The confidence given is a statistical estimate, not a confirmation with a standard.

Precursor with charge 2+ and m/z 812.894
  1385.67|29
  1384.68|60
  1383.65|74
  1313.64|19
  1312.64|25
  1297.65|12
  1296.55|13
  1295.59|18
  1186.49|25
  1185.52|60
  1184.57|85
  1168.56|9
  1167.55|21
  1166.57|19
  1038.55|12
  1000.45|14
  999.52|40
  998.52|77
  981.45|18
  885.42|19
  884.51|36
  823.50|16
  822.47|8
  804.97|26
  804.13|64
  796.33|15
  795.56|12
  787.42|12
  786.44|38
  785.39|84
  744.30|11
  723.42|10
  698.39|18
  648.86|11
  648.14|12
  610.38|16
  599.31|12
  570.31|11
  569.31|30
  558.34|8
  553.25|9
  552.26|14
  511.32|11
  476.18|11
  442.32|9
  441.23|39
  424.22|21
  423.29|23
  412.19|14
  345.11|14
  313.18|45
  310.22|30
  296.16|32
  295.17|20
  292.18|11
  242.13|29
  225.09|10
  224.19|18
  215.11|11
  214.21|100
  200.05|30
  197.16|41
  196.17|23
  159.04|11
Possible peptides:
  QIAQWNVSEQMYK (99%)
Formula: C72H109N19O22S
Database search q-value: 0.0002
Observed mass: 1623.773 Da
Ion assignments: 159.04 immonium W, 214.21 a2, 224.19 b2-H2O, 242.13 b2, 292.18 y2-H2O, 295.17 b3-H2O, 296.16 b3-NH3, 310.22 y2, 313.18 b3, 423.29 b4-H2O, 441.23 y3 or b4, 552.26 y4-NH3, 569.31 y4, 570.31 y4 isotope, 599.31 a5, 610.38 b5-NH3, 698.39 y5, 723.42 b6-H2O, 785.39 y6, 786.44 y6 isotope, 804.13 prec-H2O²⁺, 822.47 b7-H2O, 823.50 b7-NH3, 884.51 y7, 885.42 y7 isotope, 981.45 y8-NH3, 998.52 y8, 999.52 y8 isotope, 1038.55 b9-H2O, 1166.57 b10-H2O or y9-H2O, 1167.55 b10-NH3 or y9-NH3, 1184.57 y9, 1185.52 y9 isotope, 1295.59 y10-NH3, 1296.55 y10-NH3 isotope, 1312.64 y10, 1313.64 y10 isotope, 1383.65 y11, 1384.68 y11 isotope

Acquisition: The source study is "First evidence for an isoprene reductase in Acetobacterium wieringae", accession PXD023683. Pooled cell aggregates bead-beaten, 30 kDa filter washed, FASP with DTT/iodoacetamide and trypsin; nanoLC C18 30 min gradient, Orbitrap Fusion Lumos positive ESI data-dependent acquisition, label-free. Sample conditions: organism: enrichment culture (Acetobacterium wieringae and Comamonas sp.); material: cells; medium: H2/bicarbonate minimal medium; treatment: no isoprene; time: 10 days. Digestion was done with trypsin. Spectra were acquired by HCD fragmentation; the instrument was Orbitrap Fusion Lumos. Fragment m/z values are accurate only to about 0.5.